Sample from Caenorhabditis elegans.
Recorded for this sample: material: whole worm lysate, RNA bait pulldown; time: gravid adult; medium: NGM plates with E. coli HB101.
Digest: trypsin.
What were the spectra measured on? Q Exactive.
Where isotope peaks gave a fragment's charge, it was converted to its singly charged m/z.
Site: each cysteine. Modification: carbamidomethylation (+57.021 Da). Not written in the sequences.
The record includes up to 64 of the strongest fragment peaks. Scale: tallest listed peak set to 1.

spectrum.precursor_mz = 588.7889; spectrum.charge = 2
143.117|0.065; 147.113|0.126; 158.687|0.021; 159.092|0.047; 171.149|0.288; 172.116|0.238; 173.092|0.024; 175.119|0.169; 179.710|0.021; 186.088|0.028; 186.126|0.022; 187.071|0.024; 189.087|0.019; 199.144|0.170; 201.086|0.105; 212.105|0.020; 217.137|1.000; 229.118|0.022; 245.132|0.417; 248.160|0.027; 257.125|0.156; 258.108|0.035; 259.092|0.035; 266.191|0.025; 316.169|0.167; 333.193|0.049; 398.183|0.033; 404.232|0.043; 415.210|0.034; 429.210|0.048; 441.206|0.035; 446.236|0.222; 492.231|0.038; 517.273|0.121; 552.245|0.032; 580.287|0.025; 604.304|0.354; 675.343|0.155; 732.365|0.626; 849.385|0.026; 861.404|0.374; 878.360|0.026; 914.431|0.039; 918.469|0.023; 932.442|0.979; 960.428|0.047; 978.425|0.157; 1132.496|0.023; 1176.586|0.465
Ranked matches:
1. MIAEGASAPSSR | firm
Precursor error: +2.4 ppm
Explained intensity: 67%
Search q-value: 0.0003
Taxon: Caenorhabditis elegans
Residues whose order the peaks leave open: M1-I2, P9-S11
Assigned peaks:
internal AE-CO 173.092
y1 175.119
internal EG 187.071
internal AE 201.086
a2 217.137
b2 245.132
internal AEG 258.108
b3 316.169
y4-NH3 429.210
y4 446.236
y5 517.273
y6 604.304
y7 675.343
y8 732.365
y9 861.404
y10-H2O 914.431
y10 932.442